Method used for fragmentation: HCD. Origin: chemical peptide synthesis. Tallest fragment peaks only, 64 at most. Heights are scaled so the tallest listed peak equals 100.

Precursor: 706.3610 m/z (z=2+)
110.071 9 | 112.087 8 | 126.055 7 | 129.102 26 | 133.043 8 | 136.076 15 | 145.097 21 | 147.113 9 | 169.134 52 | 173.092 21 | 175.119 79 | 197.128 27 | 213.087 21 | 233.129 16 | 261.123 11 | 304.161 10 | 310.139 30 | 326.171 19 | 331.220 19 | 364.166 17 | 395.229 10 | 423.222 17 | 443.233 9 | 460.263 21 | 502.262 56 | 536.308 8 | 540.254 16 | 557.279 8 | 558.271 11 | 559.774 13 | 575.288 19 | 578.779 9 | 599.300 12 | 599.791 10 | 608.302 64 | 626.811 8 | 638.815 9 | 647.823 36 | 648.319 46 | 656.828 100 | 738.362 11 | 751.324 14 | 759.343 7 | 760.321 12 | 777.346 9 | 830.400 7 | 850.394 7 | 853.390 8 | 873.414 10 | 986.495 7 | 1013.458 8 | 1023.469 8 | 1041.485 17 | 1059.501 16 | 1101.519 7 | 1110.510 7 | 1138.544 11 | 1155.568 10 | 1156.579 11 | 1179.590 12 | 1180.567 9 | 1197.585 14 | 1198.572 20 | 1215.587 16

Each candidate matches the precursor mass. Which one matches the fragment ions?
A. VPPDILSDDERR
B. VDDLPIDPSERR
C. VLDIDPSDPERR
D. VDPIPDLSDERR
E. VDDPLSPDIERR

A; VPPDILSDDERR. The matched b and y ions number 11 for A, 4 for B, 4 for C, 5 for D and 4 for E.

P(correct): 99%
Identified fragments: 175.119: y1 | 331.220: y2 | 460.263: y3 | 575.288: y4 | 777.346: y6 | 502.262: y8(2+) | 559.774: y9(2+) | 1215.587: y10 | 608.302: y10(2+) | 656.828: y11(2+) | 197.128: b2 | 443.233: y3-17 | 557.279: y4-18 | 759.343: y6-18 | 760.321: y6-17 | 873.414: y7-17 | 986.495: y8-17 | 1101.519: y9-17 | 1197.585: y10-18 | 1198.572: y10-17 | 599.300: y10-18(2+) | 599.791: y10-17(2+) | 647.823: y11-18(2+) | 648.319: y11-17(2+) | 169.134: a2 | 213.087: internal PD | 310.139: internal PPD | 326.171: internal PDI | 423.222: internal PPDI | 536.308: internal PPDIL | 112.087: Imm-R-17